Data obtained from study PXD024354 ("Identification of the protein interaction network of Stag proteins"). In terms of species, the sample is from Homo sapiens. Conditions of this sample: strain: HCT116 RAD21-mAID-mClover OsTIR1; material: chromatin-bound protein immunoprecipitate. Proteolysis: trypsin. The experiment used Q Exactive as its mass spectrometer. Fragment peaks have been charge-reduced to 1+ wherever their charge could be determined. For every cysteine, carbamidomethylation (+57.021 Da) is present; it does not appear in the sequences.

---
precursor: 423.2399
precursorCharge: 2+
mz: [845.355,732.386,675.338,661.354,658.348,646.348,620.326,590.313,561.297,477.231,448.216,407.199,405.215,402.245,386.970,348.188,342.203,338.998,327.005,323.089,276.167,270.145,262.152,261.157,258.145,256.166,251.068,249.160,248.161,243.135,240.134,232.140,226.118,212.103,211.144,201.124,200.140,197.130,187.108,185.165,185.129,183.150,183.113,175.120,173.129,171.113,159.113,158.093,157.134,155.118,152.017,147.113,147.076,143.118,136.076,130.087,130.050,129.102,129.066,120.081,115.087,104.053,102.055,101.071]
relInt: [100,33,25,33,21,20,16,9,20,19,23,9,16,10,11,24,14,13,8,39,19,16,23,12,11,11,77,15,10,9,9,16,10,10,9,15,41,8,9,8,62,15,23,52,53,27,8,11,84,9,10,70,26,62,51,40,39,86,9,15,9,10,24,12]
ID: LAALESNK - very strong
Formula: C36H64N10O13; Mass error: -0.2 ppm; Share of listed intensity explained: 32%; Cleavages seen: 7 of 7; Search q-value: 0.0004; From protein: Serine/threonine-protein kinase tousled-like 1 (TLK1, Q9UKI8); Neutral mass: 844.465 Da
Marked peaks:
imm(E): 102.06
y1-H2O: 129.10
y1-NH3: 130.09
y1: 147.11
a2: 157.13
b2: 185.13
b3: 256.17
y2: 261.16
y3: 348.19
y4: 477.23
y5: 590.31
y6: 661.35
y7: 732.39